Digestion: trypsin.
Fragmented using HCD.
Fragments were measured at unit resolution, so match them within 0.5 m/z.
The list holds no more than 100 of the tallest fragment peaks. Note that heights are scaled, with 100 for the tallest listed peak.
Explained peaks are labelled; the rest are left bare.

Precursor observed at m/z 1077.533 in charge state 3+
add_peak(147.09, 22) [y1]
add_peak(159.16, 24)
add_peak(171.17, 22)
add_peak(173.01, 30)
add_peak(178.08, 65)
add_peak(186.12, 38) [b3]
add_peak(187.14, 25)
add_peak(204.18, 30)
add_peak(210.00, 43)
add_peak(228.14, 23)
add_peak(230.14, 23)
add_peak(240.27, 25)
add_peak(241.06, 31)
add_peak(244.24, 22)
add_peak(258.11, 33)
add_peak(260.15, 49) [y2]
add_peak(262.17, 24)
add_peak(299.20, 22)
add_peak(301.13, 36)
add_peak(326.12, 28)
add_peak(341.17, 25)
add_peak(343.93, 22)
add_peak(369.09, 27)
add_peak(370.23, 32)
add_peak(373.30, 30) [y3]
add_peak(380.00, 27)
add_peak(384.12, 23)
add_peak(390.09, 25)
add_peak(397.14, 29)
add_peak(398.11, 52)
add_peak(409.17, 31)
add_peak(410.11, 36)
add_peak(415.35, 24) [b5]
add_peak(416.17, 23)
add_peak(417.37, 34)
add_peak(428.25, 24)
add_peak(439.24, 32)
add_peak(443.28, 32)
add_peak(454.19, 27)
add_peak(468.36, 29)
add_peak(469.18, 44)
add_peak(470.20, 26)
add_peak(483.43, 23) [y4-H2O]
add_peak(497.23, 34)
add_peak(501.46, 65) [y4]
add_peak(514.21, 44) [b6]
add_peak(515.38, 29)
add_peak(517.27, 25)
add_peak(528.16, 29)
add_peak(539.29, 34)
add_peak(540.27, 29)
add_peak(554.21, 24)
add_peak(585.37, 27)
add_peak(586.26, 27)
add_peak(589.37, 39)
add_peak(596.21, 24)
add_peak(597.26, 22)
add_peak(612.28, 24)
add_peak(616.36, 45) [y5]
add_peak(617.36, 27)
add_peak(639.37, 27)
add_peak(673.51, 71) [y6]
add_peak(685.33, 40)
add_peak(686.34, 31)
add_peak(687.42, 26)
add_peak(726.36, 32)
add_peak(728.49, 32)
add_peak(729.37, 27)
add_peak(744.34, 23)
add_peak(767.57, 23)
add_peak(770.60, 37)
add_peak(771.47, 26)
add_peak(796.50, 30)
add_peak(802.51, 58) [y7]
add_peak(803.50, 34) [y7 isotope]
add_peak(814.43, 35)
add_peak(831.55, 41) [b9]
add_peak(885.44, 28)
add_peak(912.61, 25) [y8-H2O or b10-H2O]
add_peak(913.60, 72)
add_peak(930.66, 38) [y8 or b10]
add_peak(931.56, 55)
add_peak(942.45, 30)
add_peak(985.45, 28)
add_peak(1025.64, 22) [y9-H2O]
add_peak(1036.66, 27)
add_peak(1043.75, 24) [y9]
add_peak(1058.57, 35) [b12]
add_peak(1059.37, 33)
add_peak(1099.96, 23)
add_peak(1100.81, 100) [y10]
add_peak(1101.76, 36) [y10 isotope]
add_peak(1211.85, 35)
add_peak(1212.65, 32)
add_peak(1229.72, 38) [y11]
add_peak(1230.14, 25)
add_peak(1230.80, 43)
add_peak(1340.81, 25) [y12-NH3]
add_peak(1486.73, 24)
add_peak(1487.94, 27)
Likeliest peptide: AGGNDVGIFVAGIQEGTSAEQEGLQEGDQILK
Certainty: 50%
Alternatives: AGGNDVGLFVAGIQEGTSAEQEGLQEGDQILK, probability 50%
Neutral mass: 3229.577 Da